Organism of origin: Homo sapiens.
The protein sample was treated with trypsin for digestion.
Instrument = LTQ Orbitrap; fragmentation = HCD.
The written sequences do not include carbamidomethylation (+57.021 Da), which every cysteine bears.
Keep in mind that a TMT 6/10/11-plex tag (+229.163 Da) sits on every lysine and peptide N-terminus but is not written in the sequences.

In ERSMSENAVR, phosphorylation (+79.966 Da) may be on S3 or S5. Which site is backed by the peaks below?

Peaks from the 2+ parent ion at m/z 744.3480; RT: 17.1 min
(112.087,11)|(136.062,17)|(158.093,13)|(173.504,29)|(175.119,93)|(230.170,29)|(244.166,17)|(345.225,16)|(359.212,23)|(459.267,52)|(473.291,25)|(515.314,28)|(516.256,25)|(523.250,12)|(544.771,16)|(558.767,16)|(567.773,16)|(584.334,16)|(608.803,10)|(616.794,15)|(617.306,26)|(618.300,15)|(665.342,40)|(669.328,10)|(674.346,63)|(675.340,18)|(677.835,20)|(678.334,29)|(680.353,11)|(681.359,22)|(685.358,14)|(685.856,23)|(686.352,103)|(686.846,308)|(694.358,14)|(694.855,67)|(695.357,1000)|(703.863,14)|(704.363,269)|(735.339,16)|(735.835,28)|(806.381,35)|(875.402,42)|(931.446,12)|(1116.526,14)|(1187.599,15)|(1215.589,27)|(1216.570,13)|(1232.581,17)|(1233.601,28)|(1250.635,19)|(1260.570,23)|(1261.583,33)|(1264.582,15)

S3 carries the modification: ERS[Phospho]MSENAVR. ion(s): y6+ at 675.340 and y7+ at 806.381 | fits: S3 | does not fit: S5.

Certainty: 99%
Fragment assignments: 695.357 = p-H3PO4++, 175.119 = y1+, 459.267 = y4+, 875.402 = y8-H3PO4+, 806.381 = y7+, 230.170 = whole tag, 515.314 = b2+, 735.835 = p-NH3++, 1215.589 = b9-H3PO4+, 516.256 = y9-H3PO4++, 359.212 = b1+, 675.340 = y6+, 584.334 = b3-H3PO4+, 735.339 = p-H2O++, 558.767 = b8-H3PO4++, 345.225 = y3+, 1116.526 = b8-H3PO4+, 158.093 = y1-NH3+, 931.446 = b6-H3PO4+, 523.250 = b7-H3PO4++, 112.087 = imm(R-NH3)